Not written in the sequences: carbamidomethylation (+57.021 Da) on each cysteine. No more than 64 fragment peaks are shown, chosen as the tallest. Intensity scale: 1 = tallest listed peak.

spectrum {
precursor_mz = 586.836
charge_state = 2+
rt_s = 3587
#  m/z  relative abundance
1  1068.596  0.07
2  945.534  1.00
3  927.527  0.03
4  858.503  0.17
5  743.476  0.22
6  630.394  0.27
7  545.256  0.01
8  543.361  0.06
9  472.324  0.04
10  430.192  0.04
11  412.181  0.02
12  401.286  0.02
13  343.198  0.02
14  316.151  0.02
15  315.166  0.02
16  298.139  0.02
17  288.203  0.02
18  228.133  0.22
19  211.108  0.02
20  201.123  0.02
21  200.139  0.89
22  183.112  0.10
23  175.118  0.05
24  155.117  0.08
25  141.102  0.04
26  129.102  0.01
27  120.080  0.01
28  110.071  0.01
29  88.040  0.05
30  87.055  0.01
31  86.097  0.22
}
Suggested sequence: NISDISAALIR - 99%
Mods: none | Molecular formula: C50H89N15O17 | Theoretical neutral mass: 1171.6561 Da | Cleavages seen: 9 of 10 | Source protein: Interferon-related developmental regulator N-terminal domain-containing protein (SMACR_07832, A0A8S8ZRL4) | Taxon: Sordaria macrospora | Observed mass: 1171.657 Da | Residues the ladder does not order: N1-I2
Fragment matches: 175.118 (y1) | 288.203 (y2) | 401.286 (y3) | 472.324 (y4) | 543.361 (y5) | 630.394 (y6) | 743.476 (y7) | 858.503 (y8) | 945.534 (y9) | 228.133 (b2) | 315.166 (b3) | 430.192 (b4) | 927.527 (y9-H2O) | 211.108 (b2-NH3) | 298.139 (b3-NH3) | 412.181 (b4-H2O) | 87.055 (a1) | 200.139 (a2) | 183.112 (int. IS-H2O) | 201.123 (int. IS) | 316.151 (int. ISD) | 343.198 (int. ISAA) | 86.097 (immonium L/I) | 88.040 (immonium D)

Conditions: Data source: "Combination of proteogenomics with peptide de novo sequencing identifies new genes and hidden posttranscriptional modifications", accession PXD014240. Sample origin: Sordaria macrospora. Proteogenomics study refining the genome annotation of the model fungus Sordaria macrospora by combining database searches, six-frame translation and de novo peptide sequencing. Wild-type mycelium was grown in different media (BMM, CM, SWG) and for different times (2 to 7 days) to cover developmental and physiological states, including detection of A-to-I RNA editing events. The sample: strain: R19027 (wild type); genotype: wild type; genome: PRJNA391581; material: mycelium; time: 7 days; medium: BMM liquid medium; method: trypsin digestion, pH 8. The enzyme used for digestion was trypsin.